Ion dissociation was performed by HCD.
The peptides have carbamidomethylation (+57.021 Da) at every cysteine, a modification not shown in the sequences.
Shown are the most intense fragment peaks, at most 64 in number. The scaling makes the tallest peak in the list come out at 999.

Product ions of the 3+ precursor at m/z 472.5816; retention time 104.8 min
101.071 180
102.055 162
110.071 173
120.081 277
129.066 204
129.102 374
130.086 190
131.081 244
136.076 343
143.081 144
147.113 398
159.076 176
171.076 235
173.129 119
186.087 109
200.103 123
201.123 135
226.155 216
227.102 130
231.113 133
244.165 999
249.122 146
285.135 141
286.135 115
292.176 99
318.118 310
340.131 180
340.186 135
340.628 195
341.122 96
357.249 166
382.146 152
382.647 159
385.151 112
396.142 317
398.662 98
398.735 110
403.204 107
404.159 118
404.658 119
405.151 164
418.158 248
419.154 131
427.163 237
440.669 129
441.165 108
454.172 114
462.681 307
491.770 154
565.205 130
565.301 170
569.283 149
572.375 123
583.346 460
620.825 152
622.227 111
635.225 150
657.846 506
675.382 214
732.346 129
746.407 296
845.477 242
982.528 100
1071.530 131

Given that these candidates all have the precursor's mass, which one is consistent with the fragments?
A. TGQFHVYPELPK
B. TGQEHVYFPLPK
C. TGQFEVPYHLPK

A = TGQFHVYPELPK. In terms of matched b and y ions, the counts are 13 for A, 6 for B and 8 for C.

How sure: confident
Fragment assignments: 101.07 -> imm. Q | 102.06 -> imm. E | 110.07 -> imm. H | 120.08 -> imm. F | 129.10 -> y1-H2O | 130.09 -> y1-NH3 | 131.08 -> a2 | 136.08 -> imm. Y | 147.11 -> y1 | 159.08 -> b2 | 186.09 -> internal-GQ | 226.16 -> y2-H2O | 227.10 -> internal-PE | 244.17 -> y2 | 285.14 -> internal-FH | 286.14 -> b5^2 | 292.18 -> y5^2 | 340.19 -> internal-PEL | 357.25 -> y3 | 491.77 -> y8^2 | 565.30 -> y9^2 | 583.35 -> y5 | 620.83 -> y10-NH3^2 | 657.85 -> y11^2 | 746.41 -> y6 | 845.48 -> y7 | 982.53 -> y8